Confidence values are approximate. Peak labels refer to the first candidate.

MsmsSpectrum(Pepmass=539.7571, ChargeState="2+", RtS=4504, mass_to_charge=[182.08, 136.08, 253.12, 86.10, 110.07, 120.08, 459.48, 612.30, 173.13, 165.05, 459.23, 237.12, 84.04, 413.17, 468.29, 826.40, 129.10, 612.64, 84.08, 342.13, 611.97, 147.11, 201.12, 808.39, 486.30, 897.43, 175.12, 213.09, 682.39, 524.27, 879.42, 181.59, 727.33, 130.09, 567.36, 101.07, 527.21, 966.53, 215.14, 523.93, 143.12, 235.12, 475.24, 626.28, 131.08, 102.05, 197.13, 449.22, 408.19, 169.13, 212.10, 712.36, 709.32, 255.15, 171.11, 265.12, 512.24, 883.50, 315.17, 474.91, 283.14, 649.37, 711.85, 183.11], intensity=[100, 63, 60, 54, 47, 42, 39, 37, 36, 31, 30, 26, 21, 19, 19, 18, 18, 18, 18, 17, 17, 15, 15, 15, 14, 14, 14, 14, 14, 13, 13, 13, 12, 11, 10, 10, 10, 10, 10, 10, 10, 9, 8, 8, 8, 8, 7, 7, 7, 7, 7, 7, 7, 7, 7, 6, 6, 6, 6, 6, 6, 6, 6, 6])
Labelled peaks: 182.08 -> y_1 | 253.12 -> y_2 | 201.12 -> b_2 | 315.17 -> b_3 | 727.33 -> b_7 | 826.40 -> b_8 | 897.43 -> b_9 | 183.11 -> b_2-H2O | 709.32 -> b_7-H2O | 808.39 -> b_8-H2O | 879.42 -> b_9-H2O | 173.13 -> a_2 | 342.13 -> internal PDE | 413.17 -> internal PDEA | 512.24 -> internal PDEAV | 84.04 -> imm(E-H2O) | 86.10 -> imm(L/I) | 102.05 -> imm(E) | 136.08 -> imm(Y)
Candidates:
  SINPDEAVAY (confidence 99%)
Modified residues: none | Chemical formula: C47H71N11O18 | Precursor error: +1.7 ppm | Bonds covered: 5 of 9 | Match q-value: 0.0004 | Cleavage: one end was not made by the enzyme

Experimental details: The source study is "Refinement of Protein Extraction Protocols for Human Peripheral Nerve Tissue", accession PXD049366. Source species: Homo sapiens. The enzyme used for digestion was trypsin. Recorded with HCD fragmentation (instrument: Orbitrap Eclipse).